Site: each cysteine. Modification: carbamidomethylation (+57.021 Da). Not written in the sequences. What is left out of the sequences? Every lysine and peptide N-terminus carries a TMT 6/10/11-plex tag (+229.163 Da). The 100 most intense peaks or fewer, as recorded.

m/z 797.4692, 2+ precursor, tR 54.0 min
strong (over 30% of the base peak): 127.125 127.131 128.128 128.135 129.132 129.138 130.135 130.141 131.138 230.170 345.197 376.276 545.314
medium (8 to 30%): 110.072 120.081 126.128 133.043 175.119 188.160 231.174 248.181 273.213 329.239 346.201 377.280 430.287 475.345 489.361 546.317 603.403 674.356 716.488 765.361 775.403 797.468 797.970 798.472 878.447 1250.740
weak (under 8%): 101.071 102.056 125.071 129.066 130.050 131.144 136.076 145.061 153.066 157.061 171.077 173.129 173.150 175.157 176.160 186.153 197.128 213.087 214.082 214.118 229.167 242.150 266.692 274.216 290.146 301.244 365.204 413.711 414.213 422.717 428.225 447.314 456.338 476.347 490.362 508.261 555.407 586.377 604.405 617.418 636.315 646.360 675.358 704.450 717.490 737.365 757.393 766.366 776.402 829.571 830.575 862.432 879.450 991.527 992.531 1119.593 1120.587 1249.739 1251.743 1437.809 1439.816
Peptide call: DYQELLQVK [99%]
Precursor mass error: +3.7 ppm | Explained intensity: 69% | Bonds covered: 8 of 8 | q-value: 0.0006 | Organism: Mus musculus | Observed mass: 1592.924 Da | Residues the ladder does not order: none
Matched peaks:
345.197: b1
230.170: tag ion
376.276: y1
130.141: reporter ion
128.128: reporter ion
130.135: reporter ion
129.132: reporter ion
129.138: reporter ion
127.131: reporter ion
128.135: reporter ion
127.125: reporter ion
131.138: reporter ion
126.128: reporter ion
346.201: b1 iso1
475.345: y2
377.280: y1 iso1
797.970: prec²⁺ iso1
765.361: b4
798.472: prec²⁺ iso2
603.403: y3
231.174: tag ion iso1
716.488: y4
797.468: prec²⁺
878.447: b5
102.056: imm E
1249.739: y8
508.261: b2
879.450: b5 iso1
136.076: imm Y
101.071: imm Q
476.347: y2 iso1
586.377: y3-NH3
636.315: b3
766.366: b4 iso1
1119.593: b7
717.490: y4 iso1
991.527: b6
737.365: a4
604.405: y3 iso1
1120.587: b7 iso1
992.531: b6 iso1
131.144: reporter ion
829.571: y5
830.575: y5 iso1

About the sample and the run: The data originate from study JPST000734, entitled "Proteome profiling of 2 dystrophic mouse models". Origin (species): Mus musculus. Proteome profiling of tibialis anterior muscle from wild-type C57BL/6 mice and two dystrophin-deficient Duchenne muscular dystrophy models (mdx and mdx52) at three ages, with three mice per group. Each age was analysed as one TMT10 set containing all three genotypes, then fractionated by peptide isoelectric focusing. Recorded for this sample: strain: C57BL/6 background; material: tibialis anterior muscle; health: mixed: healthy and Duchenne muscular dystrophy models; time: 16 weeks of age; multiplexed genotypes: wild type, mdx, mdx52 (3 mice each); fraction: IEF fraction 24. The protease used was trypsin. Mass spectrometer: Q Exactive. Fragmentation method: HCD.